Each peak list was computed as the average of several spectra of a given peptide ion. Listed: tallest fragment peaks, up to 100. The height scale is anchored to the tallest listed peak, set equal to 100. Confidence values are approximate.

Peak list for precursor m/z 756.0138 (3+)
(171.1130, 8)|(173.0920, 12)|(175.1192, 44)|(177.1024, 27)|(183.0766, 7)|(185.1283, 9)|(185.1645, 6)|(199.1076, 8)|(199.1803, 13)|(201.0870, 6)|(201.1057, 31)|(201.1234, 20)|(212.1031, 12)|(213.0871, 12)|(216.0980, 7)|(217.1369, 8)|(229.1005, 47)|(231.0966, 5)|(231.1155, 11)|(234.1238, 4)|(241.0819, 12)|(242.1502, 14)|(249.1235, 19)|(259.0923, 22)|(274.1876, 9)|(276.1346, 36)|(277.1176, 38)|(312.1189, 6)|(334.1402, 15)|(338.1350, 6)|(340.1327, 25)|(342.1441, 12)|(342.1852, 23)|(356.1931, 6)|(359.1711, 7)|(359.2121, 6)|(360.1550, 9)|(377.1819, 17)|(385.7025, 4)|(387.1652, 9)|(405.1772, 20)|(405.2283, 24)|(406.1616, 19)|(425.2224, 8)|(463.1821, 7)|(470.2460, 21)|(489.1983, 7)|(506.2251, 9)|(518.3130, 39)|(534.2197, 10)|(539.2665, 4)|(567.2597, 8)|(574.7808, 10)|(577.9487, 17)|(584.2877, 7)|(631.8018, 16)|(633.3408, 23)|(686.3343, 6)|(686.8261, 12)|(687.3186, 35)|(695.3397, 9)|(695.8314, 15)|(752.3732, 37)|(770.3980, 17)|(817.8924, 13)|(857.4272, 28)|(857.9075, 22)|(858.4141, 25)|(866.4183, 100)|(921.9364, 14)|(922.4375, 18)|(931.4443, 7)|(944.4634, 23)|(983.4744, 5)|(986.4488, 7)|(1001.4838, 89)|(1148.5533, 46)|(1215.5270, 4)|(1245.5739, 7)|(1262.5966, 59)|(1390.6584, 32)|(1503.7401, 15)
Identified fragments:
m/z 175.1192: y1 +R
m/z 274.1876: y2 +V
m/z 405.2283: y3 +M
m/z 518.3130: y4 +I
m/z 633.3408: y5 +D
m/z 770.3980: y6 +H
m/z 385.7025: y6++
m/z 857.4272: y7 +S
m/z 944.4634: y8 +S
m/z 1001.4838: y9 +G
m/z 1148.5533: y10 +F
m/z 574.7808: y10++
m/z 276.1346: b3 +AGF
m/z 405.1772: b4 +E
m/z 534.2197: b5 +E
m/z 983.4744: y9-H2O
m/z 1245.5739: y11-H2O
m/z 687.3186: y12-H2O++
m/z 857.9075: y15-H2O++
m/z 387.1652: b4-H2O
m/z 377.1819: a4
m/z 506.2251: a5
m/z 201.1057: int. PM-CO
m/z 229.1005: int. PM
m/z 231.0966: int. EE-CO
m/z 231.1155: int. MV
m/z 241.0819: int. EE-H2O
m/z 242.1502: int. LQ
m/z 249.1235: int. FE-CO
m/z 259.0923: int. EE
m/z 277.1176: int. FE
m/z 334.1402: int. GFE
m/z 342.1852: int. PML
m/z 360.1550: int. DIM
m/z 406.1616: int. FEE
m/z 463.1821: int. GFEE
m/z 470.2460: int. PMLQ
m/z 858.4141: y15-H2O++ 13C
First choice: AGFEEPMLQN[Deamidated]FGSSHDIMVR
Conf.: likely, 75%
Other possibilities: AGFEEPMLQ[Deamidated]NFGSSHDIMVR, long shot, 25%
The site of the modification is ambiguous.
Protein: Protein translocase subunit SecF (secF, P0AG93); Protein positions: 78-97; Species: Escherichia coli

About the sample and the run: The material is from Escherichia coli. Fragmentation type: HCD.